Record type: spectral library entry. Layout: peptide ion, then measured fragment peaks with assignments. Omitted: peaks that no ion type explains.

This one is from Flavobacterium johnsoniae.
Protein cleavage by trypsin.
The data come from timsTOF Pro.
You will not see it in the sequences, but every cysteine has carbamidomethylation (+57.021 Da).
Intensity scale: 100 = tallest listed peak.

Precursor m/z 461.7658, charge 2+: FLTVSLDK
233.164: 6 [a2]
262.138: 6 [y2]
322.681: 2 [y6-18^2+]
344.194: 2 [b3-18]
375.224: 9 [y3]
561.322: 16 [y5]
644.362: 3 [y6-18]
662.369: 100 [y6]
757.446: 7 [y7-18]
758.406: 1 [b7-18]
775.452: 21 [y7]
Confidence: firm